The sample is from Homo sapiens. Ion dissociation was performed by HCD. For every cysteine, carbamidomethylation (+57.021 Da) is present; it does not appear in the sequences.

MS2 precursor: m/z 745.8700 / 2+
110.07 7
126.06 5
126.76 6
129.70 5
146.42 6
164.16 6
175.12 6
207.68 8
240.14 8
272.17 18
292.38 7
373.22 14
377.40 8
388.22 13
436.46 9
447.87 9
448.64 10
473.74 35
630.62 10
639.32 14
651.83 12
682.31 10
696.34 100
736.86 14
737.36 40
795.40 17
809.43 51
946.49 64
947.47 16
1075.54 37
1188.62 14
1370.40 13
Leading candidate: TSNLEHLGHETPR
Estimated confidence: high
Other contenders: none
Calculated mass: 1489.7274 Da
Error: -1.3 ppm
Backbone bonds with an ion: 10 of 12
Source protein: N-acetylglucosamine-1-phosphotransferase subunit gamma (GNPTG, Q9UJJ9)
Location: 276-288
Protein's organism: Homo sapiens
Observed mass: 1489.725 Da
Order not shown by the fragments: T1-S2, H9-E10
Assigned peaks:
110.07 7 imm. H
126.06 5 ?
126.76 6 ?
129.70 5 ?
146.42 6 ?
164.16 6 ?
175.12 6 y1
207.68 8 ?
240.14 8 ?
272.17 18 y2
292.38 7 ?
373.22 14 y3
377.40 8 ?
388.22 13 ?
436.46 9 ?
447.87 9 ?
448.64 10 ?
473.74 35 y8++
630.62 10 ?
639.32 14 y5
651.83 12 y11++
682.31 10 b6
696.34 100 y6
736.86 14 parent-H2O++
737.36 40 parent-NH3++
795.40 17 b7
809.43 51 y7
946.49 64 y8
947.47 16 ?
1075.54 37 y9
1188.62 14 y10
1370.40 13 ?